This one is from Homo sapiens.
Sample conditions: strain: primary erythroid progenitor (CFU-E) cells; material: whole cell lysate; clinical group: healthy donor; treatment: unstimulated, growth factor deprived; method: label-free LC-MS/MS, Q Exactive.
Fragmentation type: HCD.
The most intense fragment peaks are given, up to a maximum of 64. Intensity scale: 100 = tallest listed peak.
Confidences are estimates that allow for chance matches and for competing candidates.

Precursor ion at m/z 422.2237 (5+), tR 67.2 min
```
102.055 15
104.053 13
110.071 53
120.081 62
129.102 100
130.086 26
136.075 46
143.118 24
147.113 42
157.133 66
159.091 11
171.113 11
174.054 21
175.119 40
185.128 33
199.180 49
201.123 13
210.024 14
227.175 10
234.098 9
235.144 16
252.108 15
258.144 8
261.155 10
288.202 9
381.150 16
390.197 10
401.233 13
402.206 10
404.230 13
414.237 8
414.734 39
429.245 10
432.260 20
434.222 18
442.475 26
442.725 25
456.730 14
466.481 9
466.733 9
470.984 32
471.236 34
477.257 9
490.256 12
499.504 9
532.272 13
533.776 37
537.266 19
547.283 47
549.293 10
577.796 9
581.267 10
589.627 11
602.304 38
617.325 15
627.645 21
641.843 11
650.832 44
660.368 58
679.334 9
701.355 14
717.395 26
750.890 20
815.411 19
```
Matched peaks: y(1) +R = 175.119, y(4) +ASV = 432.260, y(8)²⁺ = 490.256, y(9)²⁺ +S = 533.776, y(10)²⁺ +H = 602.304, y(11)²⁺ +P = 650.832, y(11)³⁺ = 434.222, y(12)²⁺ +T = 701.355, y(13)²⁺ +V = 750.890, y(14)²⁺ +E = 815.411, y(15)³⁺ +H = 589.627, y(17)³⁺ +GG = 627.645, b(2) +II = 227.175, a(2) = 199.180, internal GGH = 252.108, internal ASV = 258.144, internal GGHE = 381.150, imm. E = 102.055, imm. M = 104.053, imm. H = 110.071, imm. Y = 136.075
First choice: IIGGHEVTPHSRPYMASVR (confidence 99%)
Modifications: none | Elemental formula: C92H147N29O26S | Calculated mass: 2106.0793 Da | Matched intensity: 35% | Bonds covered: 11 of 18 | Protein match: Serine protease 57 (PRSS57, Q6UWY2) | Position in protein: 34-52 | Organism: Homo sapiens | Precursor neutral mass: 2106.082 Da | Order not fixed by the main ion series: R12-M15, A16-V18